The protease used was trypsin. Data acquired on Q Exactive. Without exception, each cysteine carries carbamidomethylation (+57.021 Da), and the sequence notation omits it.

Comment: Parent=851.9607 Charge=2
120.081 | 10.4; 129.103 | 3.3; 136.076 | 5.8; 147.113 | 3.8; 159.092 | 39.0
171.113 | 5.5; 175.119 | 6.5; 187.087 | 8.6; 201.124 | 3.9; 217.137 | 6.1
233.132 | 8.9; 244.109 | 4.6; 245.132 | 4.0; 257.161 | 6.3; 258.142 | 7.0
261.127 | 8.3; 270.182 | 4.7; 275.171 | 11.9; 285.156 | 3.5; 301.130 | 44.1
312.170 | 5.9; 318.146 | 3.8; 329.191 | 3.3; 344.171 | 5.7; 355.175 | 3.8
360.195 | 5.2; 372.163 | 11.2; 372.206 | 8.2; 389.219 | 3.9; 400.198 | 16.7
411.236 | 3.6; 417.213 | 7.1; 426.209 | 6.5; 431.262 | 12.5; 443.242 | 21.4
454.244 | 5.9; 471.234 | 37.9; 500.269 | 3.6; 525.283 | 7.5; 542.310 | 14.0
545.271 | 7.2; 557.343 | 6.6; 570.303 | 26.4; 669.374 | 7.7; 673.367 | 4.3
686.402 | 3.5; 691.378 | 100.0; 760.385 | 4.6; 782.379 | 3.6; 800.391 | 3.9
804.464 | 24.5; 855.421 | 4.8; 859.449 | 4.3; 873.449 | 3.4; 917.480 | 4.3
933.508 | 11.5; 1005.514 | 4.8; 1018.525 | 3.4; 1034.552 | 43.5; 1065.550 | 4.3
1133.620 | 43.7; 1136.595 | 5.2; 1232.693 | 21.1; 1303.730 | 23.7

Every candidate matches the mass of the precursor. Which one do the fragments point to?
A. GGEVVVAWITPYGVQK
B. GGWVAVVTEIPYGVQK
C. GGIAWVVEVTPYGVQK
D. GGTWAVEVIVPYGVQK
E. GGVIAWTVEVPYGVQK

Pick B, GGWVAVVTEIPYGVQK. Compare the matched b and y ions: 4 for A, 15 for B, 4 for C, 5 for D and 4 for E.

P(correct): 0.99
Marked peaks:
147.113,y1
275.171,y2
431.262,y4
691.378,y6
804.464,y7
933.508,y8
1034.552,y9
1133.620,y10
1232.693,y11
1303.730,y12
301.130,b3
400.198,b4
471.234,b5
570.303,b6
669.374,b7
129.103,y1-H2O
257.161,y2-H2O
258.142,y2-NH3
372.206,a4
443.242,a5
542.310,a6
171.113,VA internal
201.124,VT internal
244.109,GW internal
270.182,VAV internal
285.156,GVQ internal
318.146,PYG internal
417.213,PYGV internal
545.271,PYGVQ internal
136.076,Y immonium
159.092,W immonium